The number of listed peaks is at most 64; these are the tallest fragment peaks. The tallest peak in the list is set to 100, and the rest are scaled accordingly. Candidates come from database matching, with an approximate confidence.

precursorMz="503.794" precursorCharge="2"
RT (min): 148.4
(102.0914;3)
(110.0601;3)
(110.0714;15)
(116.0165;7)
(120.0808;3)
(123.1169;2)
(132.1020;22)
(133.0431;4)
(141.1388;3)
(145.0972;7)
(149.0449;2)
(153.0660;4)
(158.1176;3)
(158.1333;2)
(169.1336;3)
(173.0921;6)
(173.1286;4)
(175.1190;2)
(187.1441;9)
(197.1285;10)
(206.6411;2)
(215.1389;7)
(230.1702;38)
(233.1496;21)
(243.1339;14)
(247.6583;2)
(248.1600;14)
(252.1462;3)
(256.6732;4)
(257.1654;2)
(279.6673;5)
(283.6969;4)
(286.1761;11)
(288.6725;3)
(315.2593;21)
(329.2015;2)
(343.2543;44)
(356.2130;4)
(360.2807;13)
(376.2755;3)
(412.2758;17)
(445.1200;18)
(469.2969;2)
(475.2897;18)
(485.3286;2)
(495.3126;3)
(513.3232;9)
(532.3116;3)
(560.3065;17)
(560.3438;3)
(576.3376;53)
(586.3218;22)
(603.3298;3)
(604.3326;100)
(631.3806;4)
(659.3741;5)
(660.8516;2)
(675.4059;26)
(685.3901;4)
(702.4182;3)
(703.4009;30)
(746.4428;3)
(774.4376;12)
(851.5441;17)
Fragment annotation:
132.1020 → y1 +L
233.1496 → y2 +T
343.2543 → b1 +[TMT6plex]-L
604.3326 → b3 +C[Carbamidomethyl]T
703.4009 → b4 +V
774.4376 → b5 +A
215.1389 → y2-H2O
286.1761 → y3-H2O
586.3218 → b3-H2O
685.3901 → b4-H2O
315.2593 → a1
475.2897 → a2
576.3376 → a3
675.4059 → a4
746.4428 → a5
145.0972 → internal AT-CO
173.0921 → internal AT
133.0431 → immonium C(cam)
230.1702 → tag ion
Top candidate: [TMT6plex]-LC[Carbamidomethyl]TVATL
Confidence: probable
Calculated monoisotopic mass: 1005.5732 Da; Explained intensity: 64%; Protein: Albumin (ALB, P02768); Taxon: Homo sapiens; Observed mass: 1005.573 Da; Specificity: one end was not made by the enzyme; Order taken from the database: C2-T3

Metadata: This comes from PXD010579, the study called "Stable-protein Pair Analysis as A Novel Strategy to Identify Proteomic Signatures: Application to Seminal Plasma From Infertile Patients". Taxonomy: Homo sapiens. Sample details: material: seminal plasma. Proteolysis: trypsin. Spectra were recorded on LTQ Orbitrap Velos using HCD fragmentation.